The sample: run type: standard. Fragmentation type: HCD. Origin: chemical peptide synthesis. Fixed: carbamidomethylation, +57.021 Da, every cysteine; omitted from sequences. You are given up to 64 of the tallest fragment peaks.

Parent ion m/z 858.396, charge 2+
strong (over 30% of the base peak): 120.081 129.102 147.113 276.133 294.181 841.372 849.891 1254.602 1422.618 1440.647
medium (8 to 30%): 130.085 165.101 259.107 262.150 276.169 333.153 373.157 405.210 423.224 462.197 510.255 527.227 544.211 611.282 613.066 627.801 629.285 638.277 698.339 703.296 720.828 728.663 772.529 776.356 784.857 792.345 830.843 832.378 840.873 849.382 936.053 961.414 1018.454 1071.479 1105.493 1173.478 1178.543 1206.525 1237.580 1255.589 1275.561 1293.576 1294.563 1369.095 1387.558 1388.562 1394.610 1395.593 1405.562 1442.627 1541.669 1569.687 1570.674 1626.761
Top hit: FQGEPSRSESTSEFK
How sure: very high, 99%
Calculated mass: 1714.7798 Da
Matched intensity: 71%
Precursor neutral mass: 1714.777 Da
Order not shown by the fragments: P5-E9
Fragment annotation: {"120.08": "Imm-F", "129.10": "y1-H2O", "130.09": "y1-NH3", "147.11": "y1", "259.11": "b2-NH3", "276.13": "b2", "276.17": "y2-H2O", "294.18": "y2", "333.15": "b3", "405.21": "y3-H2O", "423.22": "y3", "462.20": "b4", "510.26": "y4", "627.80": "y11^2", "638.28": "b12-H2O^2", "698.34": "y6", "703.30": "b13-NH3^2", "720.83": "y13^2", "776.36": "y14-NH3^2", "784.86": "y14^2", "849.38": "precursor-H2O^2", "849.89": "precursor-NH3^2", "1018.45": "b9", "1105.49": "b10", "1178.54": "a11", "1206.53": "b11", "1237.58": "y11-NH3", "1254.60": "y11", "1275.56": "b12-H2O", "1293.58": "b12", "1394.61": "a13", "1405.56": "b13-NH3", "1422.62": "b13", "1440.65": "y13", "1569.69": "b14"}